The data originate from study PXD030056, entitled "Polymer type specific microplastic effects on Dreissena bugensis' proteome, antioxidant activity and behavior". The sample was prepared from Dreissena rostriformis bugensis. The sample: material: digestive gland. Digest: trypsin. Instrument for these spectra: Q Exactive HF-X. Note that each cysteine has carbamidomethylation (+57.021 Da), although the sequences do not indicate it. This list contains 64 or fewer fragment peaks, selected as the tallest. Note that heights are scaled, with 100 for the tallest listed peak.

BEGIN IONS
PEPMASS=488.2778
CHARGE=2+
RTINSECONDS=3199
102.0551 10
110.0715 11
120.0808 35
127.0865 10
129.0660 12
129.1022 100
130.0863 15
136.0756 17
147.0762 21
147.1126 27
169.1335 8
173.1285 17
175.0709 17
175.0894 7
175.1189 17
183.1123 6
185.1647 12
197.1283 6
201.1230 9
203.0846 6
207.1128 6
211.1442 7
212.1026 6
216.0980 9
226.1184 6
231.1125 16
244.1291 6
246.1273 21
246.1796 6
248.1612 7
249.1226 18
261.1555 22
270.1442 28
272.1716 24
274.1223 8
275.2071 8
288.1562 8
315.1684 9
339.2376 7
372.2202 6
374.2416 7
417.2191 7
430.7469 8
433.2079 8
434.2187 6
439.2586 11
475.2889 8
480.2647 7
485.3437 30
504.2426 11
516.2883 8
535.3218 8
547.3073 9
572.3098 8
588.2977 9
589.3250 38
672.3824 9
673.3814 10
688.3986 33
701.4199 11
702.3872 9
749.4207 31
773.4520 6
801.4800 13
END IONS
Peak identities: 147.1126 [y(1) +K] | 261.1555 [y(2) +N] | 374.2416 [y(3) +I] | 475.2889 [y(4) +T] | 589.3250 [y(5) +N] | 688.3986 [y(6) +V] | 801.4800 [y(7) +L] | 175.0709 [b(2) +SS] | 288.1562 [b(3) +L] | 129.1022 [y(1)-H2O] | 130.0863 [y(1)-NH3] | 244.1291 [y(2)-NH3] | 572.3098 [y(5)-NH3] | 270.1442 [b(3)-H2O] | 147.0762 [a(2)] | 315.1684 [VNT internal]
Putative IDs:
1. SSLVNTINK (0.99)
PTMs: none
Error: +1.4 ppm
Matched intensity: 40%
Measured neutral mass: 974.541 Da
Order taken from the database: none